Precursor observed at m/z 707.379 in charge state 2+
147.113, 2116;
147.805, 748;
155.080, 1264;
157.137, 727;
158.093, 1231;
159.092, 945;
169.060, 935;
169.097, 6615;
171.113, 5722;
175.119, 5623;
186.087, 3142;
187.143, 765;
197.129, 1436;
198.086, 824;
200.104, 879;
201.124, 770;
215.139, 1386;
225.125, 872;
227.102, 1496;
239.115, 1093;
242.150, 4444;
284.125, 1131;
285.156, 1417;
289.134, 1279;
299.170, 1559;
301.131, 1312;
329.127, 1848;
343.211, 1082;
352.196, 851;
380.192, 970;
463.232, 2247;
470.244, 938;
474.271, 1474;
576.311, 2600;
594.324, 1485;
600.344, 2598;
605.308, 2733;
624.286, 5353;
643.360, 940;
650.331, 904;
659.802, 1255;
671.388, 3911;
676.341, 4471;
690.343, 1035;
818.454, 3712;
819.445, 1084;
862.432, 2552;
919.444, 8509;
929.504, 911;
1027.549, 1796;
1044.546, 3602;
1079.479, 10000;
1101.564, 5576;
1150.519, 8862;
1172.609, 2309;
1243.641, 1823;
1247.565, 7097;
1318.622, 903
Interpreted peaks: 175.12 y1 +R, 343.21 y3 +PA, 600.34 y6 +GLS, 671.39 y7 +A, 818.45 y8 +F, 1044.55 y10 +PE, 1101.56 y11 +G, 1172.61 y12 +A, 1243.64 y13 +A, 171.11 b2 +AV, 242.15 b3 +A, 158.09 y1-NH3, 352.20 b5-H2O, 200.10 internal AAG, 284.13 internal GPE, 299.17 internal VAAG
Candidate peptides:
1) AVAAGPEFAGLSPAR (confidence 0.99)
Modifications: none
Formula: C63H100N18O19
Calculated mass: 1412.7412 Da
Matched intensity: 32%
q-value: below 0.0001
Source protein: oligopeptidase A (prlC, Q1LP49)
Taxon: Cupriavidus metallidurans
Measured neutral mass: 1412.743 Da

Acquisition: The specimen is from Cupriavidus metallidurans CH34. Sample conditions: medium: Tris-buffered mineral salt medium with sodium gluconate. The digestion used trypsin. Tandem mass spectra were obtained on Orbitrap Exploris 480 by means of HCD fragmentation.